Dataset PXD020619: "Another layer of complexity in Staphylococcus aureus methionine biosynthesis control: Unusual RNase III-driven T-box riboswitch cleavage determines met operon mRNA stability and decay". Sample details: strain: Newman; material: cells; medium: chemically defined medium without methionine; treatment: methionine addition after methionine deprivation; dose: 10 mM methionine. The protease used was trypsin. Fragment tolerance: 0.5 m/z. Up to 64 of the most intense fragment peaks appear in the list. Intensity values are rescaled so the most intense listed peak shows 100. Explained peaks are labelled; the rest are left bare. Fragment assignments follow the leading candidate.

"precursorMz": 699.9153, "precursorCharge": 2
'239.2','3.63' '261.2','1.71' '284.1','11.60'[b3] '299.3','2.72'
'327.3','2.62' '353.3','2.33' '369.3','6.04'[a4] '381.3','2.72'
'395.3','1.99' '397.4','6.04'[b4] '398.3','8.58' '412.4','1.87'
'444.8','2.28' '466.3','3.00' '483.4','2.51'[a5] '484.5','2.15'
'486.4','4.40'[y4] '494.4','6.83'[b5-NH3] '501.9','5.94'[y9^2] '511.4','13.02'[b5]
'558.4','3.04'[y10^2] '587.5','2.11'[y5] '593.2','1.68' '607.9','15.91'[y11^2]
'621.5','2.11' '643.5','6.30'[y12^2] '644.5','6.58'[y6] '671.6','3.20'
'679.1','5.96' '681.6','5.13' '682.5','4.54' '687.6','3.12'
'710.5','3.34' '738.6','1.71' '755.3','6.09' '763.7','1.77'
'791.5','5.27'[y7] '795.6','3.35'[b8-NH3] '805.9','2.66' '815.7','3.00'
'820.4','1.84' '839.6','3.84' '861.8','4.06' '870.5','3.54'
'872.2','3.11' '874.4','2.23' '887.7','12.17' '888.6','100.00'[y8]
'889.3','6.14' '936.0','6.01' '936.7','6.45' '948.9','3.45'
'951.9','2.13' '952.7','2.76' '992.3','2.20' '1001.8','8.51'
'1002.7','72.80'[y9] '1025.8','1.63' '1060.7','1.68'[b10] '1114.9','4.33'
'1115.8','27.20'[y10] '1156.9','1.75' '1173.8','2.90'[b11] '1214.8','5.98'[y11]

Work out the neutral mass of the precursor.
First m/z − 1.00728, then × 2: 1397.816 Da.

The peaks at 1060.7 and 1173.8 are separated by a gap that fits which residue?
Gap 113.1: leucine or isoleucine (L/I), residue mass 113.1.

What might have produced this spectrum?
LAVINPFGTFIAK[+8.0142], confident, 99%

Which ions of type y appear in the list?
y4, y5, y6, y7, y8, y9, y10, y11 and y12.

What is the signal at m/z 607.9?
Peak m/z 607.9 -> y11^2: the last 11 residues (VINPFGTFIAK), charge 2+.